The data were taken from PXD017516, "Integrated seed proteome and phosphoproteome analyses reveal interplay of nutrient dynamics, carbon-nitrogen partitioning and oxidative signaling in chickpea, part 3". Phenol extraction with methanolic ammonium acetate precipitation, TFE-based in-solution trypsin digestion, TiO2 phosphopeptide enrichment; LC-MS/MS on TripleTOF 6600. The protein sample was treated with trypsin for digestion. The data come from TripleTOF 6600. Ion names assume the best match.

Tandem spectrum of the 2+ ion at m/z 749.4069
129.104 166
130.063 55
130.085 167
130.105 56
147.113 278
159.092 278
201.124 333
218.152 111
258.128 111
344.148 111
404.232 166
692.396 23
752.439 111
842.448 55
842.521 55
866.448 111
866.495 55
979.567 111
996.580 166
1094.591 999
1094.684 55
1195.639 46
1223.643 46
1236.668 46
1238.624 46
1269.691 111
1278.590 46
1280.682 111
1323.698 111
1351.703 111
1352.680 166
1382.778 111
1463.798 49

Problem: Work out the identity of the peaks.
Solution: y1 +K (147.113) | y2 +A (218.152) | y3 +W (404.232) | y11 (1269.691) | y12 +L (1382.778) | b3 +DLD (344.148) | b8 (866.495) | b9 +I (979.567) | b10 +D (1094.591) | b11 +W (1280.682) | b12 +A (1351.703) | y1-H2O (129.104) | y1-NH3 (130.085) | a2 (201.124) | int(WA) (258.128) | immonium W (159.092)

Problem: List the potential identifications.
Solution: DLDAVRPVIDWAK [confident]

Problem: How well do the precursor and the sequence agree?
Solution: Against the calculated m/z of 749.4066, the error is +0.3 ppm.